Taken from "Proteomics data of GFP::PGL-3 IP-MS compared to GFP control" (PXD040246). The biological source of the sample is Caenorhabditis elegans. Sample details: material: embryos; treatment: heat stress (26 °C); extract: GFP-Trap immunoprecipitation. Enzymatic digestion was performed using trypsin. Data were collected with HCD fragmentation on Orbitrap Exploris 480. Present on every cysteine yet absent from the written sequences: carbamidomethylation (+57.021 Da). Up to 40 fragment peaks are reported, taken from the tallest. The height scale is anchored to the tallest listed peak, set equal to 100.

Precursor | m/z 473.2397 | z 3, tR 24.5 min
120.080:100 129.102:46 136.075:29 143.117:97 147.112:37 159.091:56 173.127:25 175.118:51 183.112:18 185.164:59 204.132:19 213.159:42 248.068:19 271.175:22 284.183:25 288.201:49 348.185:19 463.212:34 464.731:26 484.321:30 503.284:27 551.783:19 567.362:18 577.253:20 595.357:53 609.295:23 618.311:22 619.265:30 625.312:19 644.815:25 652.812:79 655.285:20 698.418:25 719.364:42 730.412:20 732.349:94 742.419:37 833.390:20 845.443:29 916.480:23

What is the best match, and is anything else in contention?
ISDWADKNAEIR 99%

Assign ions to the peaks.
mz,ion
175.118,y1
288.201,y2
730.412,y6
845.443,y7
916.480,y8
551.783,y9²⁺
609.295,y10²⁺
652.812,y11²⁺
271.175,y2-NH3
183.112,b2-H2O
173.127,a2
159.091,imm(W)

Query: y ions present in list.
y1, y2, y6, y7, y8, y9, y10 and y11.

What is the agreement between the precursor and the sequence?
The computed m/z is 473.2405; the error is therefore -1.7 ppm.

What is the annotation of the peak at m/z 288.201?
Peak at m/z 288.201, assigned y2: the last 2 residues (IR), charge 1+.

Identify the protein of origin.
RBR-type E3 ubiquitin transferase (CELE_F56D2.2, Q20874), residues 28 to 39.